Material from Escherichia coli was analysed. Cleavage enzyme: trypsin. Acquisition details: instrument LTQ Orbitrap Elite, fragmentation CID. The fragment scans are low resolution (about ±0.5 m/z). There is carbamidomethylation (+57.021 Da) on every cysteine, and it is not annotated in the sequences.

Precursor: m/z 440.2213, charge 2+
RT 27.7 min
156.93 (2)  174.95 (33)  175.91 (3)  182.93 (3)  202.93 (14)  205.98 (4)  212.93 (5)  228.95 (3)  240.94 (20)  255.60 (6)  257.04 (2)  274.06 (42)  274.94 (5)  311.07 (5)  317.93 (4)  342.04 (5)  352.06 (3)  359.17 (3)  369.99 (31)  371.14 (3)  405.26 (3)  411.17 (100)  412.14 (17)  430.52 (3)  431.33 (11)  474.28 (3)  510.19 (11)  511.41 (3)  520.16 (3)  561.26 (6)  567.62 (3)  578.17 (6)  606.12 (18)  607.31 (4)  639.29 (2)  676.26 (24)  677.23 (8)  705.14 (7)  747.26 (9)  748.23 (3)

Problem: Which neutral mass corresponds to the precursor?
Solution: From (m/z − 1.00728) × 2 we get 878.428 Da.

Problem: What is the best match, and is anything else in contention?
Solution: [-17.0265]-QEEVHVR, firm

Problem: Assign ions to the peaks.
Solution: 411.17 (y3), 274.06 (y2), 174.95 (y1), 369.99 (b3), 240.94 (b2), 606.12 (b5), 412.14 (y3 isotope), 431.33 (precursor-H2O++), 510.19 (y4), 705.14 (b6), 578.17 (a5), 255.60 (y4++), 212.93 (a2), 342.04 (a3), 607.31 (b5 isotope), 371.14 (b3 isotope), 352.06 (b3-H2O), 257.04 (y2-NH3), 639.29 (y5), 156.93 (y1-H2O)

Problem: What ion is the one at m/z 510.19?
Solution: m/z 510.19, ion y4, the last 4 residues (VHVR), charge 1+.

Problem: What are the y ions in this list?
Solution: y1, y2, y3, y4 and y5.

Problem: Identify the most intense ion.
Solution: At m/z 411.17: y3, corresponding to the last 3 residues (HVR), charge 1+.